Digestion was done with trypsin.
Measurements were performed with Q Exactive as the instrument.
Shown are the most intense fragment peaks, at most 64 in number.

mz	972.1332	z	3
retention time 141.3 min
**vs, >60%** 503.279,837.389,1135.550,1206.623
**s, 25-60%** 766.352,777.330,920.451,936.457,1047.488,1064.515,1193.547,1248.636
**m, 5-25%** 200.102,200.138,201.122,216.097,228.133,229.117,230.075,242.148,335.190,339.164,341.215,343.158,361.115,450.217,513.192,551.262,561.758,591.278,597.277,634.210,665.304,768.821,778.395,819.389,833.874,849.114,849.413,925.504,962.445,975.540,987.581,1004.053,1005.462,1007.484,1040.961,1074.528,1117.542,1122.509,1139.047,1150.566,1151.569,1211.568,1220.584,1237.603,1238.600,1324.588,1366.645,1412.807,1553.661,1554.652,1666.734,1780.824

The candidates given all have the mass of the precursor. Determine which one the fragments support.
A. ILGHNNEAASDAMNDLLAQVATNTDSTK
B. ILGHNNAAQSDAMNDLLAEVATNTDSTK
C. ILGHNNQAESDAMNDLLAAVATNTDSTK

A, namely ILGHNNEAASDAMNDLLAQVATNTDSTK.

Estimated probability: 0.99
Fragment ions:
- int. AQ, 200.102
- int. QV-28, 200.138
- int. DL-28, 201.122
- int. TN, 216.097
- int. QV, 228.133
- int. DL, 229.117
- int. ND, 230.075
- y3, 335.190
- int. NDL, 343.158
- int. MND, 361.115
- y4, 450.217
- y5, 551.262
- b11^2+, 561.758
- b12^2+, 597.277
- y6, 665.304
- y7, 766.352
- b15-17^2+, 768.821
- b15^2+, 777.330
- b16^2+, 833.874
- y8, 837.389
- b8, 849.413
- b9, 920.451
- y9, 936.457
- b10, 1007.484
- y10-17, 1047.488
- y10, 1064.515
- y11-18, 1117.542
- b11, 1122.509
- y11, 1135.550
- b12, 1193.547
- y12, 1248.636
- b13, 1324.588
- b15, 1553.661
- b15 isotope, 1554.652
- b16, 1666.734